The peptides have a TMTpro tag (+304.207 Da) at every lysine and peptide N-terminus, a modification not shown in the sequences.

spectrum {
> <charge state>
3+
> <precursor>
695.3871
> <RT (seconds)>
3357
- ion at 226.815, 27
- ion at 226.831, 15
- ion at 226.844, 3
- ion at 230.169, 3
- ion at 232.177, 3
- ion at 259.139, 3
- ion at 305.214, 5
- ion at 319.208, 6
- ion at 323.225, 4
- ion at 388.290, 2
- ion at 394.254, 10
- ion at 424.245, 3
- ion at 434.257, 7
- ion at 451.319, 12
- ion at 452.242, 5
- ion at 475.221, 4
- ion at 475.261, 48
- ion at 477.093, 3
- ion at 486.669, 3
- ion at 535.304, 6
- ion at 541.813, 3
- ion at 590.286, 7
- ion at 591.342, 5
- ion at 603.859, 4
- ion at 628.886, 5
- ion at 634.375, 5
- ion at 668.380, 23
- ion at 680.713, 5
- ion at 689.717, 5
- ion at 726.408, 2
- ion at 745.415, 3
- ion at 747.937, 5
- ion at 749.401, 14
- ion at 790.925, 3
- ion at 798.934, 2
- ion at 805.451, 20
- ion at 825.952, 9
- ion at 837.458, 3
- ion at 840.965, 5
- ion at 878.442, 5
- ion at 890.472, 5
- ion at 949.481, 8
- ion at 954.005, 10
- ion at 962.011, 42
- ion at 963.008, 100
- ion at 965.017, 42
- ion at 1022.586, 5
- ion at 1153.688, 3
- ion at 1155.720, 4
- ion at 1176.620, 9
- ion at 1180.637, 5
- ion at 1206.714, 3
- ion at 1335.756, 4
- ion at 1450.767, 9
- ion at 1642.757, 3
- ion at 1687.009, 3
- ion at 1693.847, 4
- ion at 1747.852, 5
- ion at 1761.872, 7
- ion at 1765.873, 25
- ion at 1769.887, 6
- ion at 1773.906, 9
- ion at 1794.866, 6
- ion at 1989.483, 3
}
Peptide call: Q(deam)TVDEALKDAQTR
Certainty: 0.99
Could also be: none
Formula: C76[13C]14H152N20[15N]4O31; Theoretical neutral mass: 2083.1406 Da; Precursor mass error: -0.6 ppm
Fragment ions: 475.261 y4; 590.286 y5; 1022.586 y6; 1206.714 y8; 603.859 y8++; 1335.756 y9; 668.380 y9++; 1450.767 y10; 825.952 y12++; 434.257 b1; 535.304 b2; 634.375 b3; 749.401 b4; 878.442 b5; 949.481 b6; 747.937 b8++; 805.451 b9++; 840.965 b10++; 259.139 y2-NH3; 689.717 p-NH3+++; 305.214 intact tag

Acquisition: Digestion: trypsin. Recorded on Orbitrap Fusion Lumos.